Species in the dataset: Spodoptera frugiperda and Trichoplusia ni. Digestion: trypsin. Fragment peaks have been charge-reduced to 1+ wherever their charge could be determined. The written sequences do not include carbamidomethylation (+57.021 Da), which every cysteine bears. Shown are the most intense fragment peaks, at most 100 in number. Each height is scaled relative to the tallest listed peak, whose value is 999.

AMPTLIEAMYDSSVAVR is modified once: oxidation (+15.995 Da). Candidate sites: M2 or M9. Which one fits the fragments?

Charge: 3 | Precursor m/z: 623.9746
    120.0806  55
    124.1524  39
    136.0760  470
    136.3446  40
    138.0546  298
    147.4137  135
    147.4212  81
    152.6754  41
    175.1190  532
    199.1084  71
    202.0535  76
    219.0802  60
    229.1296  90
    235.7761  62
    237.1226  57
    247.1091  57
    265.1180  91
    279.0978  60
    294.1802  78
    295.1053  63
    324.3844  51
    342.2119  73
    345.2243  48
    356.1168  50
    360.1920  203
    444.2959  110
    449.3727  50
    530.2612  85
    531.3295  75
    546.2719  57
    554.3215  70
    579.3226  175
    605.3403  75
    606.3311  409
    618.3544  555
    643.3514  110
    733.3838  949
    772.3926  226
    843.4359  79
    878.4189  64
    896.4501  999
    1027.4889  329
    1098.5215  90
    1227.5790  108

Result: site M2, AM(ox)PTLIEAMYDSSVAVR. Checked against b6 at 643.3514, b7 at 772.3926 and y9 at 1027.4889: M2 fits, no fit for M9.

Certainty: confident
Peak labels:
- 136.08: immonium Y
- 175.12: y1
- 199.11: internal PT
- 219.08: b2
- 279.10: internal YD
- 345.22: y3
- 444.30: y4
- 530.26: b5
- 531.33: y5
- 554.32: internal PTLIE
- 618.35: y6
- 643.35: b6
- 733.38: y7
- 772.39: b7
- 843.44: b8
- 896.45: y8
- 1027.49: y9
- 1098.52: y10
- 1227.58: y11